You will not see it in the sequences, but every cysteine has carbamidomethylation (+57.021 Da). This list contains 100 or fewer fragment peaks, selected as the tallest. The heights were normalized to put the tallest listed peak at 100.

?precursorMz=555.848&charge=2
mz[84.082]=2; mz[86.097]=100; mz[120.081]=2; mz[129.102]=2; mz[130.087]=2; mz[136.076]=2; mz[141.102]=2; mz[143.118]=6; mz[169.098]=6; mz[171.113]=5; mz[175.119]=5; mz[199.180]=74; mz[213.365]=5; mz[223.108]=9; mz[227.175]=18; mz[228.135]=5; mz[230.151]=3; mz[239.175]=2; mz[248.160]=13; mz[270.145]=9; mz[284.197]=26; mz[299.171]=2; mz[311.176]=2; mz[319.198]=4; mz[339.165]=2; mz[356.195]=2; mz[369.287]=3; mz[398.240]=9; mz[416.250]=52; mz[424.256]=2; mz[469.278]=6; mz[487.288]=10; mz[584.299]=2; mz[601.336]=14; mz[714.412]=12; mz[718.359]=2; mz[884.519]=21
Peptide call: IIGLLNAPATK [0.50]; alternatively LIGLLNAPATK [0.50]
Fragment assignments (best match):
248.160  y2 +TK
319.198  y3 +A
416.250  y4 +P
487.288  y5 +A
601.336  y6 +N
714.412  y7 +L
884.519  y9 +GL
227.175  b2 +II
284.197  b3 +G
129.102  y1-H2O
130.087  y1-NH3
230.151  y2-H2O
398.240  y4-H2O
469.278  y5-H2O
584.299  y6-NH3
199.180  a2
141.102  int AP-CO
143.118  int IG-CO
169.098  int AP
171.113  int IG
228.135  int LN
270.145  int PAT
299.171  int LNA
84.082  imm. K-NH3
86.097  imm. L/I

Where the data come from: Origin (species): Hyphomicrobium sp. MC8b. Sample conditions: strain: MC8b; material: cells; medium: mineral minimal medium; time: exponential phase; genome: PRJEB40967. Digested with trypsin. Note that the instrument was Q Exactive HF.